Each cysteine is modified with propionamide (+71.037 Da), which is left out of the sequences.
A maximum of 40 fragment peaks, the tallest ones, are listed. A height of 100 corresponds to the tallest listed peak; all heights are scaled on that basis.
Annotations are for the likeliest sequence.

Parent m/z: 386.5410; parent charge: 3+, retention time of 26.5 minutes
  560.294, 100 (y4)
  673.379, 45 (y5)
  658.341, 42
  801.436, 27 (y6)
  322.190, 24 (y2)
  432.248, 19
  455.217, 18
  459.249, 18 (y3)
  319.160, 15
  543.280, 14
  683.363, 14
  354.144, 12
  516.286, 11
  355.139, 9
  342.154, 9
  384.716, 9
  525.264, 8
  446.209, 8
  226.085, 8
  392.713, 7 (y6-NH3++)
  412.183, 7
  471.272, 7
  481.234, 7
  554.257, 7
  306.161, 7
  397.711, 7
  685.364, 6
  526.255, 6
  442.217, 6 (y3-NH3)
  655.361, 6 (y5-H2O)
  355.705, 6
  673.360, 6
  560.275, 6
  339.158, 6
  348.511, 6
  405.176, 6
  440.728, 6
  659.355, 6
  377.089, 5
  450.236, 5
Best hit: LENQITHFR (confidence 99%)
Modified residues: none
Formula: C51H80N16O15
Theoretical neutral mass: 1156.5989 Da
Precursor mass error: +2.0 ppm
Intensity explained: 43%
Bond coverage: 5 of 8
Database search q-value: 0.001
Protein: Calcium-dependent secretion activator 1 (CADPS, Q9ULU8)
Protein's organism: Homo sapiens
Cleavage: one end was not made by the enzyme

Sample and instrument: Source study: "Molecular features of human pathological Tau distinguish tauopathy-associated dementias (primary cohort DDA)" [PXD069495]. The sample was prepared from Homo sapiens. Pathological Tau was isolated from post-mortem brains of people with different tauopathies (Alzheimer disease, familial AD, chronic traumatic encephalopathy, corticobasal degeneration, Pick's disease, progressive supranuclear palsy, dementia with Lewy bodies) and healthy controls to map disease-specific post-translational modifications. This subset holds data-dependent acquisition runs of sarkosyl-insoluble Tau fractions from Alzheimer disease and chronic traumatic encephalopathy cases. Digestion of the proteins employed trypsin. The instrument was timsTOF Pro.